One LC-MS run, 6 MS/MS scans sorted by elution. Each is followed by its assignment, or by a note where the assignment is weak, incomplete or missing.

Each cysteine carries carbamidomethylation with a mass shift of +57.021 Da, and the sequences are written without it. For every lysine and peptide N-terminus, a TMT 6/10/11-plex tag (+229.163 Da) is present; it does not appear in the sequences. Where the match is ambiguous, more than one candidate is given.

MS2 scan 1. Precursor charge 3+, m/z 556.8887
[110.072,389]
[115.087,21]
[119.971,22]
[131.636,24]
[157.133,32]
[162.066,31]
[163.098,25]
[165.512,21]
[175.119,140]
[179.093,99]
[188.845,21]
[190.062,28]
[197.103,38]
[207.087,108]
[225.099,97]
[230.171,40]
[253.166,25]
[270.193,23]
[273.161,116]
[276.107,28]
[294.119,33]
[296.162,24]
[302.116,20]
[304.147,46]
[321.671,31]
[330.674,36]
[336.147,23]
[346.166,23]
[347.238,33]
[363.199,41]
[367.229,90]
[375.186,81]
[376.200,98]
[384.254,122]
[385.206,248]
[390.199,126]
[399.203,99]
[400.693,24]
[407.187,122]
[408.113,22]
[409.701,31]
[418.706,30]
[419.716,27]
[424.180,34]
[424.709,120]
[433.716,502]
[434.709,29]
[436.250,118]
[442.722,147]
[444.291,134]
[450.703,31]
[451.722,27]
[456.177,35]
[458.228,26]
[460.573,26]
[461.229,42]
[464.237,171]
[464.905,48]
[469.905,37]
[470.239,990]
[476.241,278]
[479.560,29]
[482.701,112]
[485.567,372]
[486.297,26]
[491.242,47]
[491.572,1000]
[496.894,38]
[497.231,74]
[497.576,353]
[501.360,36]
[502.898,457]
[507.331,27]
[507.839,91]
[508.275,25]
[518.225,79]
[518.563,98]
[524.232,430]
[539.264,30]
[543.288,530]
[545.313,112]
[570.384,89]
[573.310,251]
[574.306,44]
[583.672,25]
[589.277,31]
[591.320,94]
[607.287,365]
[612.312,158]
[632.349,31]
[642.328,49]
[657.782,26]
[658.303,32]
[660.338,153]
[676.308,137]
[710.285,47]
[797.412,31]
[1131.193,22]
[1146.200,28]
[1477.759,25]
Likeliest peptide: HS[Phospho]HSHS[Phospho]PM[Oxidation]STR (medium); alternatively HSHS[Phospho]HS[Phospho]PM[Oxidation]STR (very low)
Explained peaks (best match): 543.288 -> y5-CH4SO+, 524.232 -> p-H3PO4+++, 110.072 -> imm H, 607.287 -> y5+, 573.310 -> b3-H3PO4+, 660.338 -> b4-H3PO4+, 175.119 -> y1+, 676.308 -> y6-H3PO4+, 407.187 -> y7-H3PO4++, 436.250 -> b2-H3PO4+, 482.701 -> b6-H3PO4++, 399.203 -> b5-H3PO4++, 367.229 -> b1+, 710.285 -> y6-CH4SO+, 304.147 -> y5++, 363.199 -> y3+, 230.171 -> whole tag, 330.674 -> b4-H3PO4++, 456.177 -> y7++, 424.180 -> y7-CH4SO++, 589.277 -> y5-H2O+, 450.703 -> y8-H3PO4++, 336.147 -> b3++

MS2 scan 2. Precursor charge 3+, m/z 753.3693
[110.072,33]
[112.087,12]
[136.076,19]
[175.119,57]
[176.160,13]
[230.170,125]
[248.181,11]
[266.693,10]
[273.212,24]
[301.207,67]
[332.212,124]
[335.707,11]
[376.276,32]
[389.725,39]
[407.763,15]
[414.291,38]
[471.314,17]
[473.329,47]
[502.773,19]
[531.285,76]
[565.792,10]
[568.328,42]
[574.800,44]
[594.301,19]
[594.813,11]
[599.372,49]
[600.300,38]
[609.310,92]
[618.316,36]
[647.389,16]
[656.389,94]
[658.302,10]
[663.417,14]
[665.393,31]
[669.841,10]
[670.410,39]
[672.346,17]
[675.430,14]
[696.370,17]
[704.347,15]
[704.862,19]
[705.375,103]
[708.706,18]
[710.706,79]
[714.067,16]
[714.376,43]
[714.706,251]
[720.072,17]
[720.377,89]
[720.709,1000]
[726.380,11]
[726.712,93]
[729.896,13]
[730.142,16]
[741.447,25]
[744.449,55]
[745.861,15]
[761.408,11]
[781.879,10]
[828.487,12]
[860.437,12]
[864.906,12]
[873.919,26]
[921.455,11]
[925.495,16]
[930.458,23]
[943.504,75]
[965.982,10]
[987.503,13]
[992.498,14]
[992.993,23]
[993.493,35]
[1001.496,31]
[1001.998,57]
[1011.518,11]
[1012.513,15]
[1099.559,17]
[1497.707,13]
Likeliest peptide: ALGQAASDS[Phospho]SGPEDMKR (low); alternatively ALGQAASDSS[Phospho]GPEDMKR (very low)
Explained peaks (best match): 720.709 -> p-H3PO4+++, 230.170 -> whole tag, 332.212 -> y3++, 609.310 -> y9-H3PO4++, 531.285 -> y7++, 943.504 -> b8+, 301.207 -> b1+, 175.119 -> y1+, 599.372 -> b4+, 574.800 -> y8++, 670.410 -> b5+, 389.725 -> y4++, 414.291 -> b2+, 873.919 -> y15-H3PO4++, 741.447 -> b6+, 273.212 -> a1+, 930.458 -> y16-H3PO4++, 502.773 -> y6++, 1099.559 -> b10-H3PO4+, 471.314 -> b3+, 925.495 -> b8-H2O+, 745.861 -> y12-H3PO4++, 663.417 -> y3+, 1497.707 -> b14-H3PO4+, 112.087 -> imm R-NH3, 266.693 -> y2++, 565.792 -> y8-H2O++, 658.302 -> y9++

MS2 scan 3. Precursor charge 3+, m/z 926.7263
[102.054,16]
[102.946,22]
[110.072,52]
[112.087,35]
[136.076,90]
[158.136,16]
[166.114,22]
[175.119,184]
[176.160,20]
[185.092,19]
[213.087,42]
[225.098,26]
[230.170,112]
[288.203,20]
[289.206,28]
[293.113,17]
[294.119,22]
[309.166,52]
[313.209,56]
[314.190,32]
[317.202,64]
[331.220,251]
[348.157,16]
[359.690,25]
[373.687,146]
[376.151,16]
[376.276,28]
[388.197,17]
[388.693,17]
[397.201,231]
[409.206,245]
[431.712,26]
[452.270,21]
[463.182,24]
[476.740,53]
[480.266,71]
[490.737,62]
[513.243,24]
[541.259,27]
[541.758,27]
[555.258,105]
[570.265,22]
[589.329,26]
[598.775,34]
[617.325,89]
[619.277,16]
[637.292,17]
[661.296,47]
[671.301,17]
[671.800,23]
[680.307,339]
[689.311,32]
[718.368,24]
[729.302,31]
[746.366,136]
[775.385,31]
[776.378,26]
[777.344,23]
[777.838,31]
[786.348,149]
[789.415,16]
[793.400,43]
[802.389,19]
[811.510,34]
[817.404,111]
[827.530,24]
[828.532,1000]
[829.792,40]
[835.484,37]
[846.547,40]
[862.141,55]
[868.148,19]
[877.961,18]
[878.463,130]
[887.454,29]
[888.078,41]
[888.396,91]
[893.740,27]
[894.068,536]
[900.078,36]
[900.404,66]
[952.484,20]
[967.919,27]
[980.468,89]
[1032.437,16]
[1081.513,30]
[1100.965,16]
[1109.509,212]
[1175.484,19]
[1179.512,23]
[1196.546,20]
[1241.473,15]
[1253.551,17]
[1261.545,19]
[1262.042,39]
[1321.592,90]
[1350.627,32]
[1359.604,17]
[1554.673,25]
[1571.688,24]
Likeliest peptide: SYHEAYEPDYGGGYS[Phospho]PSYDRR (high)
Molecular formula: C117[13C]4H166N30[15N]O43P
Calculated mass: 2777.1598 Da
Explained peaks: 894.068 -> p-H3PO4+++, 680.307 -> y12-H3PO4++, 331.220 -> y2+, 409.206 -> b5++, 397.201 -> y6++, 1109.509 -> b7+, 175.119 -> y1+, 786.348 -> y14-H3PO4++, 373.687 -> b4++, 746.366 -> b4+, 230.170 -> whole tag, 817.404 -> b5+, 555.258 -> b7++, 136.076 -> imm Y, 1321.592 -> b9+, 617.325 -> b3+, 980.468 -> b6+, 480.266 -> b2+, 317.202 -> b1+, 490.737 -> b6++, 313.209 -> y2-H2O+, 309.166 -> b3++, 110.072 -> imm H, 661.296 -> b9++, 793.400 -> y6+, 213.087 -> internal-PD, 112.087 -> imm R-NH3, 598.775 -> y11-H3PO4++, 314.190 -> y2-NH3+, 729.302 -> y12++, 775.385 -> y6-H2O+, 1081.513 -> a7+, 289.206 -> a1+, 541.758 -> y9-H3PO4++, 967.919 -> y17-H3PO4++, 589.329 -> a3+, 431.712 -> y7-H3PO4++, 718.368 -> a4+, 513.243 -> y8-H3PO4++, 463.182 -> internal-PSYD, 1571.688 -> y14-H3PO4+, 570.265 -> y10-H3PO4++, 166.114 -> y2++, 452.270 -> a2+, 1196.546 -> y11-H3PO4+, 1175.484 -> b19-H3PO4++, 185.092 -> internal-PS, 1359.604 -> y12-H3PO4+, 293.113 -> internal-YE, 388.197 -> y6-H2O++, 1253.551 -> b20-H3PO4++, 102.054 -> imm E, 1100.965 -> y19-H3PO4++, 376.151 -> internal-PDY, 1032.437 -> y18-H3PO4++, 348.157 -> internal-PSY

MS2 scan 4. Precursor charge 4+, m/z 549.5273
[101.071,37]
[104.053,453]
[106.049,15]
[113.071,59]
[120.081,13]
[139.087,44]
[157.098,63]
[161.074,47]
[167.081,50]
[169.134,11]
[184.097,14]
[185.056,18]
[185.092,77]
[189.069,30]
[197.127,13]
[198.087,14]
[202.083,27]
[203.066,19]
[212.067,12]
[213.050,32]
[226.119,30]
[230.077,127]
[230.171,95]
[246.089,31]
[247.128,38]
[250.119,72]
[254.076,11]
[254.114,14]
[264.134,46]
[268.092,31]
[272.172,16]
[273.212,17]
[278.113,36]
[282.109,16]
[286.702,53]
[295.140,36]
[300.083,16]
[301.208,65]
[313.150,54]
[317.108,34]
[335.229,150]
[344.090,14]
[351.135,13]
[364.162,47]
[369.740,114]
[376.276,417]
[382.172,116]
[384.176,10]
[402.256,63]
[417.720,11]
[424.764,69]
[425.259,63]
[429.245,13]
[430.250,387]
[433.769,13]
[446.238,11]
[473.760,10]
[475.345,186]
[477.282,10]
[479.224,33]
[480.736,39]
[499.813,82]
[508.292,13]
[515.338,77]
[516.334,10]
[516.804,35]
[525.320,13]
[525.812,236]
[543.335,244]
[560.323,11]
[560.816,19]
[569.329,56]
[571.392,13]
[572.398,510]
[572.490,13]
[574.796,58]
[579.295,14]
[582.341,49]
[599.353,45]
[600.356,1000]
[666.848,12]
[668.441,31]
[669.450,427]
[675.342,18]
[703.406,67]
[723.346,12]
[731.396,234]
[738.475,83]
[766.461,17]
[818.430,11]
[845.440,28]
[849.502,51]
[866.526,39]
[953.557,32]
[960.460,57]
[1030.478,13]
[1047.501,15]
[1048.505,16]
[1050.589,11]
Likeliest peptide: AELGMNDSPSQS[Phospho]PPVK (high)
Molecular formula: C85[13C]8H154N21[15N]2O33PS
Calculated mass: 2194.0747 Da
Explained peaks: 600.356 -> b4+, 572.398 -> y3+, 104.053 -> imm M, 669.450 -> y4+, 376.276 -> y1+, 430.250 -> b2+, 543.335 -> b3+, 525.812 -> y8-H3PO4++, 731.396 -> b5+, 475.345 -> y2+, 335.229 -> y4++, 230.077 -> internal-ND, 369.740 -> y5-H3PO4++, 230.171 -> whole tag, 738.475 -> y5-H3PO4+, 185.092 -> internal-SP, 515.338 -> a3+, 703.406 -> a5+, 301.208 -> b1+, 402.256 -> a2+, 157.098 -> internal-SP-CO, 574.796 -> y8++, 960.460 -> b7+, 569.329 -> y9-H3PO4++, 313.150 -> internal-PSQ, 286.702 -> y3++, 167.081 -> internal-SP-H2O, 582.341 -> b4-H2O+, 161.074 -> internal-GM-CO, 866.526 -> y6-H3PO4+, 101.071 -> imm Q, 295.140 -> internal-PSQ-H2O, 317.108 -> internal-NDS, 953.557 -> y7-H3PO4+, 246.089 -> internal-MN, 189.069 -> internal-GM, 845.440 -> b6+, 202.083 -> internal-ND-CO, 203.066 -> internal-DS, 185.056 -> internal-DS-H2O, 273.212 -> a1+, 1048.505 -> b8+ isotope, 1047.501 -> b8+, 1030.478 -> b8-NH3+, 433.769 -> y6-H3PO4++, 525.320 -> b3-H2O+, 197.127 -> internal-PV, 169.134 -> internal-PV-CO, 477.282 -> y7-H3PO4++

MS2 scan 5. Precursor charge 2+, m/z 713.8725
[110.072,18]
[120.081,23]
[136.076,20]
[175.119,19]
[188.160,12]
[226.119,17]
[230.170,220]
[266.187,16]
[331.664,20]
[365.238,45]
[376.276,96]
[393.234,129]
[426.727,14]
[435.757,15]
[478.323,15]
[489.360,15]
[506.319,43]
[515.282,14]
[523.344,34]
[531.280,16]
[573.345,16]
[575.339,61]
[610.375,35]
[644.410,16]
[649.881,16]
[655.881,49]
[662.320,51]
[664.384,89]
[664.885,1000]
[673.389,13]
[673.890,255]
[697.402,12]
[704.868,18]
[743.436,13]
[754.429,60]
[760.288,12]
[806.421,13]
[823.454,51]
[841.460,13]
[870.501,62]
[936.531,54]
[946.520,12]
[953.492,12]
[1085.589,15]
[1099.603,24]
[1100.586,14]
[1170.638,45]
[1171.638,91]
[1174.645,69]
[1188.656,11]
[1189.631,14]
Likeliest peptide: YIS[Phospho]GSSFK (high)
Molecular formula: C57[13C]8H102N11[15N]2O20P
Calculated mass: 1425.7311 Da
Explained peaks: 664.885 -> p-H3PO4++, 230.170 -> whole tag, 393.234 -> b1+, 376.276 -> y1+, 575.339 -> b3-H3PO4+, 754.429 -> y5+, 936.531 -> y7-H3PO4+, 823.454 -> y6-H3PO4+, 365.238 -> a1+, 506.319 -> b2+, 610.375 -> y3+, 523.344 -> y2+, 120.081 -> imm F, 136.076 -> imm Y, 704.868 -> p-H2O++, 478.323 -> a2+, 806.421 -> b6-H3PO4+, 697.402 -> y4+, 953.492 -> b7-H3PO4+

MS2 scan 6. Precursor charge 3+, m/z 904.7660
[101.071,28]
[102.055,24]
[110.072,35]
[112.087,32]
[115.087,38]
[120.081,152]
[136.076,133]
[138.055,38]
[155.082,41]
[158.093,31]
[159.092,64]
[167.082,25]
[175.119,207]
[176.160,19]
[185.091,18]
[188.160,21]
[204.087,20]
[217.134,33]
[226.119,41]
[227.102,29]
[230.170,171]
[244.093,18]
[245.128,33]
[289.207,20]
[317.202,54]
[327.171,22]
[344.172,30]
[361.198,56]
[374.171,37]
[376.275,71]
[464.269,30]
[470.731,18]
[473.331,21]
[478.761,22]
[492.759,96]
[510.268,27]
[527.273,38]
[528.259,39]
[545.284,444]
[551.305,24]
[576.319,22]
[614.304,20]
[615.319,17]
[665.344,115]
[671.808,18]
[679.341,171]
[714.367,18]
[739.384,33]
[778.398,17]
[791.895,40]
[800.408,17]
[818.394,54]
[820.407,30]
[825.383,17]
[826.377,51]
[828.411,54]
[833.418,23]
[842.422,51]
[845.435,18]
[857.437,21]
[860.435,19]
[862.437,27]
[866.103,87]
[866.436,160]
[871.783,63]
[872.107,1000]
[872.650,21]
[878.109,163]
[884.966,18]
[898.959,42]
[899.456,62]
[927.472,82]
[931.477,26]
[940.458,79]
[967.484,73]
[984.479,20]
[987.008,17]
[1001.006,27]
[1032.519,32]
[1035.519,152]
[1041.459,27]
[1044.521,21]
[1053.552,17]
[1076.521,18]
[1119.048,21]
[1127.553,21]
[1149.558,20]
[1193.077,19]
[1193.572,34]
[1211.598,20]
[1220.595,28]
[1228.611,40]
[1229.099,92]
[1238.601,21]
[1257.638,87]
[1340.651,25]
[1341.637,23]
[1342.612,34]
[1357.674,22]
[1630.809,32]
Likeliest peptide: SFSNYRPFEPQTLGFS[Phospho]PSWR (high)
Molecular formula: C120[13C]4H176N30[15N]O36P
Calculated mass: 2711.2736 Da
Explained peaks: 872.107 -> p-H3PO4+++, 545.284 -> y4+, 175.119 -> y1+, 230.170 -> whole tag, 679.341 -> b9++, 1035.519 -> b16-H3PO4++, 120.081 -> imm F, 136.076 -> imm Y, 665.344 -> b4+, 492.759 -> b6++, 1257.638 -> y11-H3PO4+, 927.472 -> b14++, 967.484 -> b6-NH3+, 159.092 -> imm W, 899.456 -> b13++ isotope, 361.198 -> y2+, 317.202 -> b1+, 818.394 -> y7-H3PO4+, 828.411 -> b5+, 842.422 -> b12++, 898.959 -> b13++, 226.119 -> internal-PQ, 791.895 -> b11++, 528.259 -> y4-NH3+, 527.273 -> y4-H2O+, 374.171 -> internal-PFE, 245.128 -> internal-PF, 217.134 -> internal-PF-CO, 1630.809 -> y14-H3PO4+, 112.087 -> imm R-NH3, 1032.519 -> y9-H3PO4+, 158.093 -> y1-NH3+, 344.172 -> y2-NH3+, 464.269 -> b2+, 227.102 -> internal-EP, 101.071 -> imm Q, 1220.595 -> b19-H3PO4++, 1001.006 -> b15++, 931.477 -> y8-H3PO4+, 167.082 -> internal-PS-H2O, 1340.651 -> b9-NH3+, 102.055 -> imm E, 551.305 -> b3+, 833.418 -> b12-H2O++, 1357.674 -> b9+, 1127.553 -> b18-H3PO4++, 614.304 -> y5-H3PO4+, 1211.598 -> b8-NH3+, 289.207 -> a1+, 1149.558 -> y19-H3PO4++, 185.091 -> internal-PS, 800.408 -> a5+

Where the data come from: Sample: Mus musculus. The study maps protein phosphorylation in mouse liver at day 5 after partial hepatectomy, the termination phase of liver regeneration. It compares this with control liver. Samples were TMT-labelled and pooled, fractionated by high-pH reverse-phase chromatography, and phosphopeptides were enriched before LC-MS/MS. Recorded for this sample: material: liver; extract: phosphopeptides (IMAC enrichment). Protease for the digest: trypsin. Instrument used: Q Exactive Plus. Fragmentation used: HCD.